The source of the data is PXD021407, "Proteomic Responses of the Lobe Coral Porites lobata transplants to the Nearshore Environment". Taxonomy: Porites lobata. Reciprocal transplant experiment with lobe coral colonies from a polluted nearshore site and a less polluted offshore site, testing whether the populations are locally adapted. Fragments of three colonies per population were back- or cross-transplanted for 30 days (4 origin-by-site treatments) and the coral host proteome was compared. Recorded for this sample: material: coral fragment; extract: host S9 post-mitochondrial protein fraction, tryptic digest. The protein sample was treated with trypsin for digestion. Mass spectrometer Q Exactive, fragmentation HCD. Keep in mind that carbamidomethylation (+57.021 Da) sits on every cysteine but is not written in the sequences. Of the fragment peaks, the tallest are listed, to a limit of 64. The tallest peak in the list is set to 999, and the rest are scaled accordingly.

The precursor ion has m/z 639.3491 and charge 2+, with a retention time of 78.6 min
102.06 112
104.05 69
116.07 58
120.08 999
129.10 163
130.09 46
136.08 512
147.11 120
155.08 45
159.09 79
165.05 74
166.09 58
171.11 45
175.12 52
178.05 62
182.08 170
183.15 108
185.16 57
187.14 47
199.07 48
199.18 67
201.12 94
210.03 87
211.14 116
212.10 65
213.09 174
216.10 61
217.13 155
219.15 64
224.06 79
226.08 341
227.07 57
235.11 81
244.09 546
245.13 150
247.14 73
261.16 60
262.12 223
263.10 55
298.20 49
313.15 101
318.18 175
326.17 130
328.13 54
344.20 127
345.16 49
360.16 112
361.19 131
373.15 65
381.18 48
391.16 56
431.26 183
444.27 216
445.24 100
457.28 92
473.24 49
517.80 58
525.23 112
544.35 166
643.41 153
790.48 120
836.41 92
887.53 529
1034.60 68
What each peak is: y1 +K = 147.11, y2 +N = 261.16, y3 +G = 318.18, y4 +L = 431.26, y5 +L = 544.35, y6 +V = 643.41, y7 +F = 790.48, y8 +P = 887.53, y8^2 = 444.27, y9 +F = 1034.60, y9^2 = 517.80, b2 +EN = 244.09, b3 +F = 391.16, y1-H2O = 129.10, y1-NH3 = 130.09, b2-H2O = 226.08, b2-NH3 = 227.07, b3-H2O = 373.15, a1 = 102.06, a2 = 216.10, internal-LG = 171.11, internal-FP-CO = 217.13, internal-FV-CO = 219.15, internal-FP = 245.13, internal-FV = 247.14, internal-NF = 262.12, internal-PFV = 344.20, internal-PFVL = 457.28, immonium F = 120.08
First choice: ENFPFVLLGNK, very strong
Modifications: none; Calculated mass: 1276.6816 Da; Intensity explained: 61%; Cleavages seen: 9 of 10; Protein: Ras-related protein Rab-7a (PLOB_00026105, A0ABN8NUP7); Precursor neutral mass: 1276.684 Da; Stretches of unproven order: E1-N2